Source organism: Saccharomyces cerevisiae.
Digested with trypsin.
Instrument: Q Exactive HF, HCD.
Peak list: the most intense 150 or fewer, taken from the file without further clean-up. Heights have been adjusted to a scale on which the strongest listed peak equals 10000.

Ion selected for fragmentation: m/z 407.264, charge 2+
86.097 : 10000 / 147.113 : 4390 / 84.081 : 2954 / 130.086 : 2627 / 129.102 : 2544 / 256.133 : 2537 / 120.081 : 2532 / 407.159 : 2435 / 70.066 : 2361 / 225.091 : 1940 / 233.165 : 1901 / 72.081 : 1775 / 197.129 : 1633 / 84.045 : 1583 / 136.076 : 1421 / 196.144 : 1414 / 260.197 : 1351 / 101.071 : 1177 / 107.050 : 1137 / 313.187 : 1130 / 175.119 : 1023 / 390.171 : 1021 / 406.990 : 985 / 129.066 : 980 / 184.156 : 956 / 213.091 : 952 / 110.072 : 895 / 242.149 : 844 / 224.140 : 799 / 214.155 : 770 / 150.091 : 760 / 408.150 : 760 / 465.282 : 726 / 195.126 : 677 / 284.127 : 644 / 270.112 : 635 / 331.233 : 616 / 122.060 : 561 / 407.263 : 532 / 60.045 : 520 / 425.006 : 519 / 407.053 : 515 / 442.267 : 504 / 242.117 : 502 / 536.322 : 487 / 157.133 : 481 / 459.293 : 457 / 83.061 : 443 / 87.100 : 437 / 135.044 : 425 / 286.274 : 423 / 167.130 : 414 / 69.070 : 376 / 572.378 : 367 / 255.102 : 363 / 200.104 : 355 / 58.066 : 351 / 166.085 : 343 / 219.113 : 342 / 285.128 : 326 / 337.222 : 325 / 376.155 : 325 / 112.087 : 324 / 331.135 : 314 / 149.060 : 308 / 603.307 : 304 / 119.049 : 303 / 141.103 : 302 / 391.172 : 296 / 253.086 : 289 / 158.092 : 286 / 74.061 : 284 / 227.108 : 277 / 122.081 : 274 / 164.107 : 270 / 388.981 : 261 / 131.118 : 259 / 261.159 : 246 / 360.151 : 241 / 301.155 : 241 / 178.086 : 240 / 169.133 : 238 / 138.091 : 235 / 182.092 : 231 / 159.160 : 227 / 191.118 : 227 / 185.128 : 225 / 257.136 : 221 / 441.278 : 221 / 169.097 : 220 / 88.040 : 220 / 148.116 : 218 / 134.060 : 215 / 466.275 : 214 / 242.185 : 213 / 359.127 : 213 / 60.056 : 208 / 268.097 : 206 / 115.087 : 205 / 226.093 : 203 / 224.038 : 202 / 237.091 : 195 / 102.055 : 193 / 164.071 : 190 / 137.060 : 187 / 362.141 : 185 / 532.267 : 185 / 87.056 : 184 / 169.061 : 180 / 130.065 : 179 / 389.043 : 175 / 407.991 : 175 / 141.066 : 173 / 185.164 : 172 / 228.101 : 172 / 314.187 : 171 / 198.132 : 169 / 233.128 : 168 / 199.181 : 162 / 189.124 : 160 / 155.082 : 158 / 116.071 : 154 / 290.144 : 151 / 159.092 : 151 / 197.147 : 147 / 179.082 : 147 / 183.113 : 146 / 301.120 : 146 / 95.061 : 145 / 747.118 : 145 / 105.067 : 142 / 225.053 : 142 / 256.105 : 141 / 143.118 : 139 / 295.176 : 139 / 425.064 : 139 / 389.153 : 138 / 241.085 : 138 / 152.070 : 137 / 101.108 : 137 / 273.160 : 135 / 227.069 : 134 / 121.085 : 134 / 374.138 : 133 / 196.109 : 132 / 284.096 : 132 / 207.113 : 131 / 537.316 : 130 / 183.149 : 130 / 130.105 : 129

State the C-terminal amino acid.
Lysine, written K.

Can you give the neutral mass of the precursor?
812.513 Da; that is (m/z − 1.00728) times 2.

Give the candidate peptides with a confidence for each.
QIIQAIK
Probability: 0.99

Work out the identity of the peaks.
147.11 = y1 +K | 260.20 = y2 +I | 331.23 = y3 +A | 459.29 = y4 +Q | 572.38 = y5 +I | 242.15 = b2 +QI | 129.10 = y1-H2O | 130.09 = y1-NH3 | 242.19 = y2-H2O | 442.27 = y4-NH3 | 224.14 = b2-H2O | 337.22 = b3-H2O | 465.28 = b4-H2O | 536.32 = b5-H2O | 101.07 = a1 | 214.16 = a2 | 407.26 = p++ | 313.19 = internal IQA | 84.05 = Imm-Q-NH3 | 84.08 = Imm-K-NH3 | 86.10 = Imm-L/I | 101.11 = Imm-K | 87.10 = Imm-L/I iso1 | 130.11 = y1-H2O iso1 | 148.12 = y1 iso1 | 314.19 = internal IQA iso1

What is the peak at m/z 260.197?
The ion at m/z 260.197 is y2, corresponding to the last 2 residues (IK), charge 1+.

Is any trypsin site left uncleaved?
Missed cleavages: none.